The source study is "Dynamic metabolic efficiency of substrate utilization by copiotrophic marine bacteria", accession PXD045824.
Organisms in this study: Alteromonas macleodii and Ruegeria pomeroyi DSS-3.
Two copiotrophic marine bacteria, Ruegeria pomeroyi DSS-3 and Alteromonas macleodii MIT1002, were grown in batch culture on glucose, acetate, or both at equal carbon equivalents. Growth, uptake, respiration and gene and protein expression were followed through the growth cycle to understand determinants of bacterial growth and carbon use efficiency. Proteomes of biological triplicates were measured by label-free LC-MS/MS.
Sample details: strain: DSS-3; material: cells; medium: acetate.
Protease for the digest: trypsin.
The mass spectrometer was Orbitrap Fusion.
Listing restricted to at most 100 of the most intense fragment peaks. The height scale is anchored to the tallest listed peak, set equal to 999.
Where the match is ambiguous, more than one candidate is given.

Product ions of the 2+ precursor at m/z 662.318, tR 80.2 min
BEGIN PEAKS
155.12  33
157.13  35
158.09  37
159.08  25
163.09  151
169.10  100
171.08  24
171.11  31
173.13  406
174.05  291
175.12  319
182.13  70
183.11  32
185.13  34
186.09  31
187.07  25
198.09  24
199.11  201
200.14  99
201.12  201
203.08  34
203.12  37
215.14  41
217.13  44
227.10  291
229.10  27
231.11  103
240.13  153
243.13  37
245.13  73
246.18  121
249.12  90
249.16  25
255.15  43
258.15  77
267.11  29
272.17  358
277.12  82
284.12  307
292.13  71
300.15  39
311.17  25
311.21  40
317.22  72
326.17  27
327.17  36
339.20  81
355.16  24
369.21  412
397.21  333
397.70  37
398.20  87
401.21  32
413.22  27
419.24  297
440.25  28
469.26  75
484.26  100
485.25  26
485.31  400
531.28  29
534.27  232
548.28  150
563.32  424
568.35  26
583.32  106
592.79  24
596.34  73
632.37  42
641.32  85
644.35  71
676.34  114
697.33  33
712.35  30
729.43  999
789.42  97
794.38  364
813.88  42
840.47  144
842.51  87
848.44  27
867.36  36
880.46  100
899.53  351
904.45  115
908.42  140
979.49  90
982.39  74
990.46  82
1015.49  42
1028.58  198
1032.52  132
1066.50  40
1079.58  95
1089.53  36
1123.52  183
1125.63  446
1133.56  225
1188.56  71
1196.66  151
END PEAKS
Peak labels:
175.12	y1 +R
419.24	y3 +MI
534.27	y4 +N(deam)
697.33	y5 +Y
794.38	y6 +P
397.70	y6 2+
908.42	y7 +N
1066.50	y9 +SA
1123.52	y10 +G
201.12	b2 +SL
258.15	b3 +G
158.09	y1-NH3
183.11	b2-H2O
240.13	b3-H2O
327.17	b4-H2O
398.20	b5-H2O
173.13	a2
Candidates:
* SLGSANPYN(deam)MIR, probability 99%
Chemical formula: C56H90N16O19S
Calculated mass: 1322.6289 Da
Share of listed intensity explained: 22%
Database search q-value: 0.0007
Protein match: Small ribosomal subunit protein uS5 (rpsE, Q5LW41)
Protein's organism: Ruegeria pomeroyi
Neutral mass: 1322.621 Da
Order not shown by the fragments: S1-L2, S4-A5, M10-I11